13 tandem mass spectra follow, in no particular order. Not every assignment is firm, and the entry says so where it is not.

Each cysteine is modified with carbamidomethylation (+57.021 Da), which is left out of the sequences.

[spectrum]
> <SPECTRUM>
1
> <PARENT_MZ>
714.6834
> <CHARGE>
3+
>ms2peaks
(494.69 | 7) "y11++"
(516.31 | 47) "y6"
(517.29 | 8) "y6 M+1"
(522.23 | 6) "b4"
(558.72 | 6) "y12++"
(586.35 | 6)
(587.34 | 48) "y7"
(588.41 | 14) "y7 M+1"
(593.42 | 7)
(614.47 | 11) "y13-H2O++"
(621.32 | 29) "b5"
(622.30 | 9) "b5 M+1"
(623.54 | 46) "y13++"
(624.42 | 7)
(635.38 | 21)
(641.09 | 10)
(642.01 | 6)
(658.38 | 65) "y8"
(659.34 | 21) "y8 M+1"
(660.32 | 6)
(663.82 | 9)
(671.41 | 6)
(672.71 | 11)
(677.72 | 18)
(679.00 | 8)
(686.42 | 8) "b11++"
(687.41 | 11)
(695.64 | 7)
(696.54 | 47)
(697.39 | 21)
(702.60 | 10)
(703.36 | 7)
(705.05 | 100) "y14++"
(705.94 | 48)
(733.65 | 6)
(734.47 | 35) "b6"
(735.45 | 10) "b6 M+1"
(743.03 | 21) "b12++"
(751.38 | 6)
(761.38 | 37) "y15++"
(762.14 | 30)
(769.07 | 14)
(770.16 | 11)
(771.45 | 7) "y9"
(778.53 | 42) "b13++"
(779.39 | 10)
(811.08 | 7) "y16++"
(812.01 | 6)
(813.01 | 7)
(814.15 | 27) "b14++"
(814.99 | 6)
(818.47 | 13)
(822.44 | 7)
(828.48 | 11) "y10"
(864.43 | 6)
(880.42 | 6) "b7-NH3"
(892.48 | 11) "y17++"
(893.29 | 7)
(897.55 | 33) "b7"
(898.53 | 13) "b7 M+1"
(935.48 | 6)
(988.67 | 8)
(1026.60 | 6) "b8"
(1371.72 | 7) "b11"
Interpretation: VMQYVLYEQCGLAAPAGGSK - secure, 99%
Elemental formula: C94H148N24O29S2
Protein match: Nucleotide-diphospho-sugar transferase domain-containing protein (CHLRE_07g347750v5, A0A2K3DL22)
Location: 620-639
Protein's organism: Chlamydomonas reinhardtii
Neutral mass: 2141.028 Da

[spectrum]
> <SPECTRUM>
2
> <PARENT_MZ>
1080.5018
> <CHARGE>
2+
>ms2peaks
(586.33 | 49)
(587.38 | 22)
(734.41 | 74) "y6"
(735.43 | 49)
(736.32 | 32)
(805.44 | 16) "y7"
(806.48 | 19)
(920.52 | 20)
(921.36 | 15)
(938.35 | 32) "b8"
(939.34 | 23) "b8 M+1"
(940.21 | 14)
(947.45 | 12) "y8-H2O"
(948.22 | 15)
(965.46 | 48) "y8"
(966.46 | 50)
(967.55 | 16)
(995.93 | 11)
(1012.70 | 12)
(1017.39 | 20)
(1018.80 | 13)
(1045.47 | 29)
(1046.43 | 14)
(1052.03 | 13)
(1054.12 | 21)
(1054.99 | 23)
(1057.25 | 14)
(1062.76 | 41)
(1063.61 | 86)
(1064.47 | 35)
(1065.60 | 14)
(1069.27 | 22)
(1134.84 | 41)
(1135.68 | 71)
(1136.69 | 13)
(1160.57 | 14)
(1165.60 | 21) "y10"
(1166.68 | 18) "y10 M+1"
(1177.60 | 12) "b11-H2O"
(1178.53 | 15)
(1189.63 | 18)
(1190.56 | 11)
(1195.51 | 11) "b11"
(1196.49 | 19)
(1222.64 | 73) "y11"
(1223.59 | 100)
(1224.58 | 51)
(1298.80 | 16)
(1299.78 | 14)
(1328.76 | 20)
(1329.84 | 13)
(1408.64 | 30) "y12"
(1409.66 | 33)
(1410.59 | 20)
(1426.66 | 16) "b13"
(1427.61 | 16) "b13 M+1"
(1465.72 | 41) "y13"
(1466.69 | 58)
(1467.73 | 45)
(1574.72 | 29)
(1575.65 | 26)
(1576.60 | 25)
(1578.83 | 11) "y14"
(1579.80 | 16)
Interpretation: ESSDYLGWGTVCAPEFTIK - secure, 99%
Elemental formula: C97H142N22O32S
Protein match: SRCR domain-containing protein (CHLRE_06g306900v5, A0A2K3DRE6)
Location: 715-733
Protein's organism: Chlamydomonas reinhardtii
Neutral mass: 2158.989 Da

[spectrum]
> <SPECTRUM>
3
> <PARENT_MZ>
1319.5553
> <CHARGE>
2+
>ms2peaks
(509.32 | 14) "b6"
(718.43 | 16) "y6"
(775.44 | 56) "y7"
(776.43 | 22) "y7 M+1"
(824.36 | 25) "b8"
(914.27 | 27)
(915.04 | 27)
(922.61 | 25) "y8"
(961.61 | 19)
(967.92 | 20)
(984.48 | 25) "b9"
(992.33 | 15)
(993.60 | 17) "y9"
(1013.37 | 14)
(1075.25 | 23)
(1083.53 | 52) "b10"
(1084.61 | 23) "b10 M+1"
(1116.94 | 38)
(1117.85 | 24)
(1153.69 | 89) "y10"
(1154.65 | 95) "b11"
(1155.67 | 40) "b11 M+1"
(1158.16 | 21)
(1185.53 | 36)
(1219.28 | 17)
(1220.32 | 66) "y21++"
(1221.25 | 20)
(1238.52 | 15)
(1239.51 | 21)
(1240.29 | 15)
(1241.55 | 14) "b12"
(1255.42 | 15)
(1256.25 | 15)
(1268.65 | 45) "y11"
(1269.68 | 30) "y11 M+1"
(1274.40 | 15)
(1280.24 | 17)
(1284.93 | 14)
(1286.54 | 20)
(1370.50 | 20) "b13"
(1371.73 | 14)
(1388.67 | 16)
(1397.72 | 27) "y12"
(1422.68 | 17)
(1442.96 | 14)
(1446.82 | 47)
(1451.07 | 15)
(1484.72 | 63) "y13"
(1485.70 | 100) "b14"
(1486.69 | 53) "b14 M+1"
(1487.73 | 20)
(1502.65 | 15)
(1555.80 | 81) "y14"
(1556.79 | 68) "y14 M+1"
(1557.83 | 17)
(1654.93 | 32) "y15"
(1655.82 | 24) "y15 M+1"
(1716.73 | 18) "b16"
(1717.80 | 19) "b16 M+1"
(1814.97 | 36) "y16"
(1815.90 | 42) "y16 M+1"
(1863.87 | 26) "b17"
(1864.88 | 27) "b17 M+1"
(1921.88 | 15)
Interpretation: AGAHGDEWCVASEDCAFGPIGFER - secure, 99%
Elemental formula: C113H160N32O38S2
Protein match: amidophosphoribosyltransferase (CHLRE_05g234638v5, A0A2K3DSL4)
Location: 290-313
Protein's organism: Chlamydomonas reinhardtii
Neutral mass: 2637.096 Da

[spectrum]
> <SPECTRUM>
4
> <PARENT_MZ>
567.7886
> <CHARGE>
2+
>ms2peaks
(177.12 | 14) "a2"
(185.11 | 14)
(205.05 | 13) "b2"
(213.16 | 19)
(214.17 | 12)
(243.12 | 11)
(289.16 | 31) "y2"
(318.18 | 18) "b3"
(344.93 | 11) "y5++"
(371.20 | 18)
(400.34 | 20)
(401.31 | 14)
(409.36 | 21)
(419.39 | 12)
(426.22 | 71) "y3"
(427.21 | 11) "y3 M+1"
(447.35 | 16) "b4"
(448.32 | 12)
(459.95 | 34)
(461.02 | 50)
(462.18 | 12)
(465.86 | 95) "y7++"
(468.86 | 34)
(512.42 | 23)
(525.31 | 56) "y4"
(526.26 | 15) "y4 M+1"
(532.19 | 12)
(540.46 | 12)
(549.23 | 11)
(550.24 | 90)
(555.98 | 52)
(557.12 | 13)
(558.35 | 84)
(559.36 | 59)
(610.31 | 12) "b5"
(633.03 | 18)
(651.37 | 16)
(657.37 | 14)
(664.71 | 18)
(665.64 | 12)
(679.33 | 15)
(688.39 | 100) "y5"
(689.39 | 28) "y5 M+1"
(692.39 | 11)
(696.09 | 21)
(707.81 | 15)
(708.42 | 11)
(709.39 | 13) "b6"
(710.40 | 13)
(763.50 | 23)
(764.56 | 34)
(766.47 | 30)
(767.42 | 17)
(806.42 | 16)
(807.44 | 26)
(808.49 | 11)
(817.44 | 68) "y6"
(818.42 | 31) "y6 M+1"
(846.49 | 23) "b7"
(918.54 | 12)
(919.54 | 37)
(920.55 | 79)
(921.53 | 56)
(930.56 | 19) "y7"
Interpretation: GFLEYVHNR - secure, 99%
Elemental formula: C52H75N15O14
Protein match: ubiquitinyl hydrolase 1 (CHLRE_07g336200v5, A0A2K3DKA3)
Location: 813-821
Protein's organism: Chlamydomonas reinhardtii
Neutral mass: 1133.563 Da

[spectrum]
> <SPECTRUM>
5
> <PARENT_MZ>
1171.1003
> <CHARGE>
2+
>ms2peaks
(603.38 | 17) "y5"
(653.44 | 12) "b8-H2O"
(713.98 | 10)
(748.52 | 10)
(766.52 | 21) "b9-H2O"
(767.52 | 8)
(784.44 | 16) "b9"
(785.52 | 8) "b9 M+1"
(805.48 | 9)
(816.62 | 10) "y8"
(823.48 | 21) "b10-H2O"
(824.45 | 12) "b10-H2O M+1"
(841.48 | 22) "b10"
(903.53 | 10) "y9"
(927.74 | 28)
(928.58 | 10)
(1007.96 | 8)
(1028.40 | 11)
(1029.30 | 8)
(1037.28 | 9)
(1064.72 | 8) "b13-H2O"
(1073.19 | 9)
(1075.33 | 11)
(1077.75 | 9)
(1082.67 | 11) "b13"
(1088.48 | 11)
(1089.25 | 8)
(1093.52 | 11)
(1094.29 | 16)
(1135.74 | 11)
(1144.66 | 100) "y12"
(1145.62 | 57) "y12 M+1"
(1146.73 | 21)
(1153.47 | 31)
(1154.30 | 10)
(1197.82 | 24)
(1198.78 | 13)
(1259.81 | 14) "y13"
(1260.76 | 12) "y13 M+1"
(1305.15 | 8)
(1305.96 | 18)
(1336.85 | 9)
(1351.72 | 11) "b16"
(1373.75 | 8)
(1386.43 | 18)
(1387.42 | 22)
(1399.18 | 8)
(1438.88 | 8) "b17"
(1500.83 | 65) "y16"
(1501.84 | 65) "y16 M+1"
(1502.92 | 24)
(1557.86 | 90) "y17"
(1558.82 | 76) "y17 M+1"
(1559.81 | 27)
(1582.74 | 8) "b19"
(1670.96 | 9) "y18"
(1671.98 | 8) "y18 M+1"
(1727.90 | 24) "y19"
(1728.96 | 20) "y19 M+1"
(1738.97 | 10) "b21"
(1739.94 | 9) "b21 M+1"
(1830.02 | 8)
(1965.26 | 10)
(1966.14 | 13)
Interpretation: GVIAATTGLGPGSDPGSSGGVLLDSR - secure, 99%
Elemental formula: C98H165N29O37
Protein match: PDZ domain-containing protein (CHLRE_14g630550v5, A0A2K3CYQ2)
Location: 643-668
Protein's organism: Chlamydomonas reinhardtii
Neutral mass: 2340.186 Da

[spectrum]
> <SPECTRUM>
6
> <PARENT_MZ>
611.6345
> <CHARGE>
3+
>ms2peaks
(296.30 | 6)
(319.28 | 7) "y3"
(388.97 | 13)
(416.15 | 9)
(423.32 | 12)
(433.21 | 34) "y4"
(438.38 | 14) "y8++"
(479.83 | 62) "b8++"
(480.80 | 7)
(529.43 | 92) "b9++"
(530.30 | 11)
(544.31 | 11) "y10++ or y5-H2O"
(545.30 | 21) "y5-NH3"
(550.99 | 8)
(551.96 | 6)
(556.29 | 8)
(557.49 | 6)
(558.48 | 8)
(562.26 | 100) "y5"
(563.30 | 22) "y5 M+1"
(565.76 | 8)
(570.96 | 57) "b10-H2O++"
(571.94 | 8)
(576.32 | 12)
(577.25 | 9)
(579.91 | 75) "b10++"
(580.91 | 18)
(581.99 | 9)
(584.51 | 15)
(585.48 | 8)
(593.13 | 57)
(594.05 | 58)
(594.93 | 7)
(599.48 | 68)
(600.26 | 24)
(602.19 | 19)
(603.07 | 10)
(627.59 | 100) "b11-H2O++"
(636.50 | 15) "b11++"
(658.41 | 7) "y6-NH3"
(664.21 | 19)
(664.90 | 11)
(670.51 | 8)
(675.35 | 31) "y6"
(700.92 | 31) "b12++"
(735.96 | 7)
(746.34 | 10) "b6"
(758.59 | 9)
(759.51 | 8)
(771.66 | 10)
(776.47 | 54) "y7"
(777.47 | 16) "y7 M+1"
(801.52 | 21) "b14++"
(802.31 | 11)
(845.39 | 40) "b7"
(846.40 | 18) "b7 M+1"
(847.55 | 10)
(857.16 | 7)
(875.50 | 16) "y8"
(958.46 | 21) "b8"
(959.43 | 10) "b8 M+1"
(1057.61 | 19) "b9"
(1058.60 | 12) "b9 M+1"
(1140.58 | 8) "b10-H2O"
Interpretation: CLDPMEVLVTLENSGR - secure, 99%
Elemental formula: C76H129N21O27S2
Protein match: U3 small nucleolar RNA-associated protein 22 (CHLRE_07g332800v5, A0A2K3DK03)
Location: 873-888
Protein's organism: Chlamydomonas reinhardtii
Neutral mass: 1831.882 Da

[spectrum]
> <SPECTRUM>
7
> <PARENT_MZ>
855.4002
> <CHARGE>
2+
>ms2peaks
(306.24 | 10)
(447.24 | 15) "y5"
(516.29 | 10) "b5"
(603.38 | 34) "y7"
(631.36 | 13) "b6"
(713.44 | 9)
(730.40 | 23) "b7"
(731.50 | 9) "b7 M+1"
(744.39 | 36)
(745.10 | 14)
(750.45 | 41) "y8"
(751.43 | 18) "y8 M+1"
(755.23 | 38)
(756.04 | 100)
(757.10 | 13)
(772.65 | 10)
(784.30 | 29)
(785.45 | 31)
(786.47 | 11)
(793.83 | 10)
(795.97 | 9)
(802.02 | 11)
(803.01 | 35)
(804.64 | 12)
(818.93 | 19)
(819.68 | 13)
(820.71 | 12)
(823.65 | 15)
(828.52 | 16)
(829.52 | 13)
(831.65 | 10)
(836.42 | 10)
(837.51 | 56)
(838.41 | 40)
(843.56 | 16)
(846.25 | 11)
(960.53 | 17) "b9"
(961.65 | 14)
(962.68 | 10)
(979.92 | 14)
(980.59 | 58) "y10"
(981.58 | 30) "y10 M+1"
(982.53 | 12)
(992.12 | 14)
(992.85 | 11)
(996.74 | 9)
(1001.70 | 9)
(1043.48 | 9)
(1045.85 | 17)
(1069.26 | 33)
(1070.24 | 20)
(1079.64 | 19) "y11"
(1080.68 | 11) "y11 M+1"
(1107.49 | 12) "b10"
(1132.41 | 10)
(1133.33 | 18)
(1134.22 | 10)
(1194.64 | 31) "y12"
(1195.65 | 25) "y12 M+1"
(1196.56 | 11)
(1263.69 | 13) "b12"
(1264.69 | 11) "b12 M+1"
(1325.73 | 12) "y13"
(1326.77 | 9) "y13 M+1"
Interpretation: VGDLMDVMVM(ox)GVADGGK - probable, 90%
Elemental formula: C70H120N18O25S3
Neutral mass: 1708.786 Da

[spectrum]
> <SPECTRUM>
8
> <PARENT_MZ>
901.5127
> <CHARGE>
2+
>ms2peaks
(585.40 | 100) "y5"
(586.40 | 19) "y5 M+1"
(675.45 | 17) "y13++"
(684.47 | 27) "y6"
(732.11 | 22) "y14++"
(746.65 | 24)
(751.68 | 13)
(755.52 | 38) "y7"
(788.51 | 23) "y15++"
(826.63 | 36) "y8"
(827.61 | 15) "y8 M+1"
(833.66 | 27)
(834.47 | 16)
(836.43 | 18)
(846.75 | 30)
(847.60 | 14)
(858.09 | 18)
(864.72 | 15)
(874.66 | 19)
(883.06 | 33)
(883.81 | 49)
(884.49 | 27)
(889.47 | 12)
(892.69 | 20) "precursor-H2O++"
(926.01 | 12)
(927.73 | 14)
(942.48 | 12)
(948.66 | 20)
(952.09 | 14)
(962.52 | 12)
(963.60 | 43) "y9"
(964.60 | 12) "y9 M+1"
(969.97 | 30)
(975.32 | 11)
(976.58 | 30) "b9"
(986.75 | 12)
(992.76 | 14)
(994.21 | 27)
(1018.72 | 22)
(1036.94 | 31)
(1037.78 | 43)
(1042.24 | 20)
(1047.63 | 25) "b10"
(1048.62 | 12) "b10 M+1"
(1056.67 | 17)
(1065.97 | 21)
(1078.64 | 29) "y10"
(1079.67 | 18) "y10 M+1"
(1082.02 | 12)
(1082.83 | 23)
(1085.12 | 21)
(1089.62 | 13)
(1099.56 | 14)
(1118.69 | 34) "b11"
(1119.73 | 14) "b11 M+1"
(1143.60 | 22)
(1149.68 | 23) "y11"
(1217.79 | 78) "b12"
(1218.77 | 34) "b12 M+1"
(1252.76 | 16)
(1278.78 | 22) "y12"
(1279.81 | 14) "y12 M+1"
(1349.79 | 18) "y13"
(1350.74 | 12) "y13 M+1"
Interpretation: LLIIAEADHAAVPLAER - secure, 99%
Elemental formula: C81H136N22O24
Protein match: Splicing factor 3B subunit 3 (CHLRE_08g372800v5, A0A2K3DHC5)
Location: 790-806
Protein's organism: Chlamydomonas reinhardtii
Neutral mass: 1801.011 Da

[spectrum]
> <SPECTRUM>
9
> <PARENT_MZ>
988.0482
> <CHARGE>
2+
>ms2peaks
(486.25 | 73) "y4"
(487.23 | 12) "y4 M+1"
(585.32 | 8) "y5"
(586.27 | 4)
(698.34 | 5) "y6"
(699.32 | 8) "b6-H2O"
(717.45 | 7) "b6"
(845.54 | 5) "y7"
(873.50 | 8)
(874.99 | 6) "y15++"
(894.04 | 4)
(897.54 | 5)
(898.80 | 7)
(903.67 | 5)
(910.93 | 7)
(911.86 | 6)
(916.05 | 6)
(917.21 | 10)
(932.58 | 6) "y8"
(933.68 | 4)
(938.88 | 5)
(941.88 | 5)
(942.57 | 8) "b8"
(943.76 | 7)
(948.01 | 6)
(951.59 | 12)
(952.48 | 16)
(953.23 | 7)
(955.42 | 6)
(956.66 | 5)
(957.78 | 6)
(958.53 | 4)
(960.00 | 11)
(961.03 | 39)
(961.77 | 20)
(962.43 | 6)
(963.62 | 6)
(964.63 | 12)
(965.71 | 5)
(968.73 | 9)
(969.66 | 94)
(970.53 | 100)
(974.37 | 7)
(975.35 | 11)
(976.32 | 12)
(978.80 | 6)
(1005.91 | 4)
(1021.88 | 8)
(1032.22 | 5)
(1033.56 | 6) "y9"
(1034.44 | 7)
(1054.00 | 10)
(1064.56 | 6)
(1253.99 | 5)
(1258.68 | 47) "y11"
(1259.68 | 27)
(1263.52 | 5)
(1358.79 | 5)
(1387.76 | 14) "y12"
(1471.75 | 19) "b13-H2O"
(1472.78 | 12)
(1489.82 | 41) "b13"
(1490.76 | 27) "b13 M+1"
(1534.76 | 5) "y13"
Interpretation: LILTFEPQTSFLVPVDR - secure, 99%
Elemental formula: C93H147N21O26
Protein match: Non-specific serine/threonine protein kinase (CHLRE_02g088750v5, A0A2K3E138)
Location: 910-926
Protein's organism: Chlamydomonas reinhardtii
Neutral mass: 1974.082 Da

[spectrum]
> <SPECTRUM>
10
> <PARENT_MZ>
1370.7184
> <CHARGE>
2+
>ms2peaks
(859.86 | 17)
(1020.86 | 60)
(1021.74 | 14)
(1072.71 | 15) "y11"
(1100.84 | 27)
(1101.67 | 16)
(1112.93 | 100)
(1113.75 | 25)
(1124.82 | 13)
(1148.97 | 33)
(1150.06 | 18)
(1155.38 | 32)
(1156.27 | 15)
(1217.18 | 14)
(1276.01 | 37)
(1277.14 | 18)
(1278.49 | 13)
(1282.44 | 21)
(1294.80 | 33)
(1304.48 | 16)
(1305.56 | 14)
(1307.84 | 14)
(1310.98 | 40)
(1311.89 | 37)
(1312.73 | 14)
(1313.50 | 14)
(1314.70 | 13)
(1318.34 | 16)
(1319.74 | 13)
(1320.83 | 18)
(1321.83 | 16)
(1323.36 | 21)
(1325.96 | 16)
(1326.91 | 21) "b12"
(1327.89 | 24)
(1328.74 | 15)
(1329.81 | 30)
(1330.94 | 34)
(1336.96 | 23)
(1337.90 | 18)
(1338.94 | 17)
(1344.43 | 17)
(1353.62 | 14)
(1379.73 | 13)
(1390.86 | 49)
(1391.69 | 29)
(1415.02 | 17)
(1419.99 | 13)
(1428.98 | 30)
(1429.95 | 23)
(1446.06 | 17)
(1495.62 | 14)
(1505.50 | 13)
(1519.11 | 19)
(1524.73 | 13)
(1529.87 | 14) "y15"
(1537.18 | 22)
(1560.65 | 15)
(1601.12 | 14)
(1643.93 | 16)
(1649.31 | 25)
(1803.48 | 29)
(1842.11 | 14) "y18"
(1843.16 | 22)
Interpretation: LKESNDVIAQLDTQIAAANAVLDEAK - uncertain, 60%
Neutral mass: 2739.422 Da

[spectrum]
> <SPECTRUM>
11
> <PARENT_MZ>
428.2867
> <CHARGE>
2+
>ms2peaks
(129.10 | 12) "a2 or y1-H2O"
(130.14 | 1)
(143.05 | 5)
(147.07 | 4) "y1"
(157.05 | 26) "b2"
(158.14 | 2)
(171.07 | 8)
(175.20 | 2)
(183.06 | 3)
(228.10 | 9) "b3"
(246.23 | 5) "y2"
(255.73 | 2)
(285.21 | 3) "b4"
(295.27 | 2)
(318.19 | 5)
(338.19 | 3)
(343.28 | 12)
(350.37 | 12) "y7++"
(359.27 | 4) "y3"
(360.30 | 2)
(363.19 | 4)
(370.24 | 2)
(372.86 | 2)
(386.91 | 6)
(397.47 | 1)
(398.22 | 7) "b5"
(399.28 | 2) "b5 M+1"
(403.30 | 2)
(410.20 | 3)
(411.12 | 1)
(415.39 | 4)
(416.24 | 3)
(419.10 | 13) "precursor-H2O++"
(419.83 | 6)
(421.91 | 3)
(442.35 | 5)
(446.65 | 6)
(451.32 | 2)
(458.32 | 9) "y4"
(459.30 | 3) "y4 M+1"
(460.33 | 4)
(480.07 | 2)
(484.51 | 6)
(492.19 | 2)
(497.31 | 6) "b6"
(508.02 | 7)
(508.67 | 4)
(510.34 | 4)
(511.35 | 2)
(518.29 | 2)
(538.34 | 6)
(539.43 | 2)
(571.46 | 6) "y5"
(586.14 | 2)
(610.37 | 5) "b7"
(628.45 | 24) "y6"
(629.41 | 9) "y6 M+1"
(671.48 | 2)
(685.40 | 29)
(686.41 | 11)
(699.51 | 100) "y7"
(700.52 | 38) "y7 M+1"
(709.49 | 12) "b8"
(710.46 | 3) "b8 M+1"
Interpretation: GVAGLVIVK - secure, 99%
Elemental formula: C40H74N10O10
Neutral mass: 854.559 Da

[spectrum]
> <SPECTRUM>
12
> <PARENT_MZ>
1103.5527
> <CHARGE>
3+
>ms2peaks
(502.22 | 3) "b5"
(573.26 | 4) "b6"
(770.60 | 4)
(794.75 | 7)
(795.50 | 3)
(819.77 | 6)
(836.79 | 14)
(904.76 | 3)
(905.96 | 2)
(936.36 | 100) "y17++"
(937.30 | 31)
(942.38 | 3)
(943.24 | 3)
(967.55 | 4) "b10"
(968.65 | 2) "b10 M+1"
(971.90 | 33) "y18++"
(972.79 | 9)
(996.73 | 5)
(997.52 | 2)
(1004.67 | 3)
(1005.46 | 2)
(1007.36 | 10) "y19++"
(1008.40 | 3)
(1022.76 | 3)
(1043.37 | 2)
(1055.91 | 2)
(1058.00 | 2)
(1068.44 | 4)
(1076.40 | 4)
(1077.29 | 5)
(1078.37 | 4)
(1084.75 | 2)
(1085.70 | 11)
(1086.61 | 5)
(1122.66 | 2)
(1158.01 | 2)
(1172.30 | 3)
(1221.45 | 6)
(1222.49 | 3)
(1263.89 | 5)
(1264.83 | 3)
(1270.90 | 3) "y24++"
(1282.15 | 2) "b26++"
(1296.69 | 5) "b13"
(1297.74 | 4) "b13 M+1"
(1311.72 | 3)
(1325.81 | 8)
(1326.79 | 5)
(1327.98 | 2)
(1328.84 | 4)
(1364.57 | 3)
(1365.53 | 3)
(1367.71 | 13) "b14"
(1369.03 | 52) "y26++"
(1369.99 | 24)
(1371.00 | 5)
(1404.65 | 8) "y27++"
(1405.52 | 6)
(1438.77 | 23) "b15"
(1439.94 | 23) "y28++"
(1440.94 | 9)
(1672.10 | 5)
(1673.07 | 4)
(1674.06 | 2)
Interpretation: (ac)-SDGEAAPVVVEEAAAPGEPMDINTAVQMVLKK - probable, 90%
Elemental formula: C142H234N36O50S2
Protein match: 40S ribosomal protein S12 (CHLRE_04g214503v5, A8J9T0)
Location: 2-33
Protein's organism: Chlamydomonas reinhardtii
Neutral mass: 3307.636 Da

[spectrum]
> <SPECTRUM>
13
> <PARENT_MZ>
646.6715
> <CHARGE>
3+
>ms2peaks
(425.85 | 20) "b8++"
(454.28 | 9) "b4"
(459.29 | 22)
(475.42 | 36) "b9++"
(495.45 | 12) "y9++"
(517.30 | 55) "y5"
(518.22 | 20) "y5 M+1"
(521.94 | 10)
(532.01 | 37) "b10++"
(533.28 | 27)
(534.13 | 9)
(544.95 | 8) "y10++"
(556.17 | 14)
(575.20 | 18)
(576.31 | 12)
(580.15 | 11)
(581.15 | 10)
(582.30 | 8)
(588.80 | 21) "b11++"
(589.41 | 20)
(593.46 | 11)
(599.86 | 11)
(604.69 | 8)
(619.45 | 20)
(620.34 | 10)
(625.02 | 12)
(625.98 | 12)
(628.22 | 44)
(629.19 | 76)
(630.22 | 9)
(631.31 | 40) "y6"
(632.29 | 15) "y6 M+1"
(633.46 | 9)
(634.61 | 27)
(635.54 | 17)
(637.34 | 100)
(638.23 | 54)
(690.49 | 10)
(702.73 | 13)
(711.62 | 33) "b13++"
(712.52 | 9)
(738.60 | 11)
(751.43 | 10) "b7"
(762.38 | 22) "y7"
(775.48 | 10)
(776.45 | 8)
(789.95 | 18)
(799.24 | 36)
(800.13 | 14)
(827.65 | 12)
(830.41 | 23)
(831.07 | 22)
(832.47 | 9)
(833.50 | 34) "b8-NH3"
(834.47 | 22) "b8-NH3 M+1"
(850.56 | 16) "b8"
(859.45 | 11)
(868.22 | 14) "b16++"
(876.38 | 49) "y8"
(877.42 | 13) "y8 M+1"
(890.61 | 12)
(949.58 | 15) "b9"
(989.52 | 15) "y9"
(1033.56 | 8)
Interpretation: KEPVPEAVVLNMNPDTGK - secure, 99%
Elemental formula: C84H140N22O28S
Protein match: Peptidylglycine alpha-amidating monooxygenase (PAM, A0A0S2C767)
Location: 388-405
Protein's organism: Chlamydomonas reinhardtii
Neutral mass: 1936.993 Da

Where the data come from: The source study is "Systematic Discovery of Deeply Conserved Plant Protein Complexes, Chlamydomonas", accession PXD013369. The sample was prepared from Chlamydomonas reinhardtii. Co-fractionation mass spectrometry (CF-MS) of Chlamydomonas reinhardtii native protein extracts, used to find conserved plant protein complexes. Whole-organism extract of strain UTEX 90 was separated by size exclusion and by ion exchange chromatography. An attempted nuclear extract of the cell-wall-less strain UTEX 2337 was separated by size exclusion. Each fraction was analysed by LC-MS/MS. The protease used was trypsin. Fragment tolerance: 0.5 m/z.